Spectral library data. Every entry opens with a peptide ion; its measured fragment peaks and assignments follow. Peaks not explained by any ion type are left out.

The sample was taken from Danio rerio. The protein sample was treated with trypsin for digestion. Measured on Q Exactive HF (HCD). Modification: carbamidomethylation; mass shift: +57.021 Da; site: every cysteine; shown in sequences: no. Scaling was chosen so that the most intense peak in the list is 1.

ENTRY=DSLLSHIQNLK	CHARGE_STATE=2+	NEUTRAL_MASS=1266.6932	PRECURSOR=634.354
m/z | height | Ion
110.072 | 0.37 | imm H
129.103 | 1.00 | y1-H2O
130.087 | 0.30 | y1-NH3
147.113 | 0.45 | y1
203.066 | 0.19 | b2
298.140 | 0.57 | b3-H2O
316.151 | 0.23 | b3
476.787 | 0.15 | y8 2+
625.340 | 0.15 | p-H2O 2+
653.338 | 0.15 | b6
752.439 | 0.20 | y6
839.475 | 0.88 | y7
952.561 | 0.33 | y8
Confidence in the match: almost certain

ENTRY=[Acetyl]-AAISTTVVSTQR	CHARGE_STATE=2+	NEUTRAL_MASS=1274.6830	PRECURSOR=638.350
m/z | height | Ion
157.097 | 0.65 | a2
175.119 | 0.25 | y1
185.093 | 0.45 | b2
270.182 | 0.26 | a3
298.176 | 0.44 | b3
386.212 | 0.09 | y3-H2O
491.254 | 0.23 | y4
590.327 | 0.41 | y5
668.369 | 0.10 | b7-H2O
689.391 | 0.32 | y6
790.450 | 0.39 | y7
891.485 | 0.32 | y8
978.521 | 1.00 | y9
Confidence in the match: almost certain

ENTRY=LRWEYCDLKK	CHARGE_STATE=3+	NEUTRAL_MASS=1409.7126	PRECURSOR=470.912
m/z | height | Ion
129.103 | 1.00 | y1-H2O
130.087 | 0.18 | y1-NH3
133.044 | 0.18 | imm C(cam)
136.076 | 0.97 | imm Y
147.113 | 0.27 | y1
159.092 | 0.11 | imm W
194.649 | 0.09 | y3 2+
253.166 | 0.15 | b2-NH3
270.192 | 0.13 | b2
275.208 | 0.11 | y2
357.215 | 0.06 | internal DLK
388.293 | 0.11 | y3
413.712 | 0.07 | y6 2+
456.270 | 0.11 | b3
464.910 | 0.11 | p-H2O 3+
503.320 | 0.22 | y4
585.316 | 0.55 | b4
663.347 | 0.30 | y5
748.378 | 0.18 | b5
826.413 | 0.06 | y6
890.398 | 0.30 | b6-H2O
1023.446 | 0.09 | b7
Confidence in the match: almost certain